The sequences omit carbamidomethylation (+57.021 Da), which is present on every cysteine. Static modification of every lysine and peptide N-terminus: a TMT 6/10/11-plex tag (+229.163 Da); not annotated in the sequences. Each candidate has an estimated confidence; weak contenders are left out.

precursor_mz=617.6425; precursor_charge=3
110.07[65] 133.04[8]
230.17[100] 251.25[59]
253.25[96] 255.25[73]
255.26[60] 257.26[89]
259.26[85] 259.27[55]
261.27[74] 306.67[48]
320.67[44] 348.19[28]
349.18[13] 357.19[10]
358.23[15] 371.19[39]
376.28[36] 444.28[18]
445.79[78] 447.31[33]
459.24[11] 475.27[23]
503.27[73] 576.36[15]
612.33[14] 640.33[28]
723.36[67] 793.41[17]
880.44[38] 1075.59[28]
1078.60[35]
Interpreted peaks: 376.28 (y1 +K), 447.31 (y2 +A), 576.36 (y3 +E), 793.41 (y5 +GC), 880.44 (y6 +S), 503.27 (b3 +DGT), 640.33 (b4 +H), 320.67 (b4(2+)), 371.19 (b5(2+) +T), 723.36 (b5-18), 475.27 (a3), 612.33 (a4), 110.07 (imm H), 133.04 (imm C(cam)), 230.17 (cleaved tag)
Rank 1: DGTHTMVSGCEAK
Assignment confidence: secure
Modified residues: only the fixed ones; Formula: C70[13C]8H129N19[15N]2O26S2; Calculated monoisotopic mass: 1849.9068 Da; Precursor mass error: -0.6 ppm; Share of listed intensity explained: 41%; Organism: Mytilus galloprovincialis; Order not shown by the fragments: D1-T3, M6-V7, G9-C10

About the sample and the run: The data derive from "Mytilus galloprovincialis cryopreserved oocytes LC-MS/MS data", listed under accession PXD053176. This one is from Mytilus galloprovincialis. The sample was digested using trypsin. Instrument for these spectra: LTQ Orbitrap Elite.